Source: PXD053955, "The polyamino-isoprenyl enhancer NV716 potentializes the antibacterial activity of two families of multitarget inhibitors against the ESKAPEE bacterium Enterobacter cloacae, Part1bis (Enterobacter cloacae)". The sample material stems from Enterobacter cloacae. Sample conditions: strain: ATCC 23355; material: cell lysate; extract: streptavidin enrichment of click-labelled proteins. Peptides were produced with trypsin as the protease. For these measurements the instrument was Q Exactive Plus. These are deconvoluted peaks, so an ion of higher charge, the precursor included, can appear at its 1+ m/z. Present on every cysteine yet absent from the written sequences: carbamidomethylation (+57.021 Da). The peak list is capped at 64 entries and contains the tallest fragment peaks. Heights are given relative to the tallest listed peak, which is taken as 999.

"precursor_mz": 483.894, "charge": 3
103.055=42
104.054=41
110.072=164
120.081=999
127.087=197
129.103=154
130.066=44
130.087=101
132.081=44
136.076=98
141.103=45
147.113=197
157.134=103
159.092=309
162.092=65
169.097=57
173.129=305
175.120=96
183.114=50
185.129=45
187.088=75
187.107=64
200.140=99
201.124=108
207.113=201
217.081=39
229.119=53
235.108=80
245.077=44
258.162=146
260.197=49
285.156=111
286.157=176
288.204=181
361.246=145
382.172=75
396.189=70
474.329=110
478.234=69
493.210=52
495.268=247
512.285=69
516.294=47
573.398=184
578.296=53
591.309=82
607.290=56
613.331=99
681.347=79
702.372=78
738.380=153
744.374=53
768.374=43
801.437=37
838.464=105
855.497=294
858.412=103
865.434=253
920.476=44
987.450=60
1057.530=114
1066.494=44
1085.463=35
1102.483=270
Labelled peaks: 147.113 y1, 512.285 y4, 613.331 y5, 744.374 y6, 858.412 y7, 987.450 y8, 1102.483 y9, 235.108 b2, 129.103 y1-H2O, 130.087 y1-NH3, 130.066 y2-NH3^2, 1085.463 y9-NH3, 207.113 a2, 104.054 Imm-M, 110.072 Imm-H, 120.081 Imm-F
Best match: FSIDENMTHVEK, probability 99%
Modifications: none
Theoretical neutral mass: 1448.6606 Da
Bond coverage: 8 of 11
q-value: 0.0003
Residues whose order the peaks leave open: F1-S2, H9-E11